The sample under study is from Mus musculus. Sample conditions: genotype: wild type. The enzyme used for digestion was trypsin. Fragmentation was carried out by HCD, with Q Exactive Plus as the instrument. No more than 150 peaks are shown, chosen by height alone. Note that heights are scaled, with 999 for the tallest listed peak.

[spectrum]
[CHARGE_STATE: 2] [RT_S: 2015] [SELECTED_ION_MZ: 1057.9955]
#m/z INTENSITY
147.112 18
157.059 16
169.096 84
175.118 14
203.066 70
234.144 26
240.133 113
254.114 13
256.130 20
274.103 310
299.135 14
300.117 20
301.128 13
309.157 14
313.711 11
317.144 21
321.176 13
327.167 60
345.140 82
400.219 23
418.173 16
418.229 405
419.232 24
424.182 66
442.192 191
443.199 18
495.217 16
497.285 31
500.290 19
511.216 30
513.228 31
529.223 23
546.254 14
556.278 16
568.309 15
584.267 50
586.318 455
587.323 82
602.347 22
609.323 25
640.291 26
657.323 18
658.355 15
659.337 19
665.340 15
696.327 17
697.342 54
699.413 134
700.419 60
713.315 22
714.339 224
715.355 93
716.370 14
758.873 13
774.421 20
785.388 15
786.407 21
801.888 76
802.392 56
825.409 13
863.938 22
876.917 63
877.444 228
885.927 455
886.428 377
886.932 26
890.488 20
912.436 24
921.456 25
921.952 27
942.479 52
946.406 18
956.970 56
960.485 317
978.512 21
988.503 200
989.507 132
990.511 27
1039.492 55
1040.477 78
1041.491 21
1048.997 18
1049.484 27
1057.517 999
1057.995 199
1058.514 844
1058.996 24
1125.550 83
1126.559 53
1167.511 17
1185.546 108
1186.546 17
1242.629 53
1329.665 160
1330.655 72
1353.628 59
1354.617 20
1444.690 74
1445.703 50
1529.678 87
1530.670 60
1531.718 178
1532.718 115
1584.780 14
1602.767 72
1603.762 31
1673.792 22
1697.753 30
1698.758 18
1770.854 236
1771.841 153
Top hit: SDAAPAASDSK[Carbamidomethyl]PSSAEPAPSSK
ID confidence: 70%
Also possible: -
Neutral mass: 2113.976 Da
Assignments:
ion	m/z
y18^2+	885.93
y6	586.32
y4	418.23
y18^2+ isotope	886.43
b3	274.10
y18	1770.85
y14-NH3^2+	714.34
parent^2+	1058.00
b5	442.19
y15	1531.72
y13	1329.67
y15 isotope	1532.72
int AAP	240.13
y7	715.36
b16	1529.68
int AP	169.10
y6 isotope	587.32
b4	345.14
y16^2+	801.89
y14	1444.69
y16	1602.77
b2	203.07
b5-H2O	424.18
y18-H2O^2+	876.92
b16 isotope	1530.67
int PAAS	327.17
y16^2+ isotope	802.39
y20^2+	956.97
y11-H2O	1039.49
y7-H2O	697.34
y12	1242.63
b7	584.27
y14 isotope	1445.70
b6	513.23
y16 isotope	1603.76
b18	1697.75
parent-NH3^2+	1049.48
y19^2+ isotope	921.95
y18^2+ 2nd isotope	886.93
y2	234.14
y19^2+	921.46
y19-H2O^2+	912.44
y4 isotope	419.23
y4-H2O	400.22
int PAASDS	529.22
y17	1673.79
y8	786.41
a4	317.14
int APS	256.13
parent-H2O^2+	1049.00
b18 isotope	1698.76
y1	147.11
b5 isotope	443.20
b6-H2O	495.22
y6-H2O	568.31
y13^2+	665.34
y3	321.18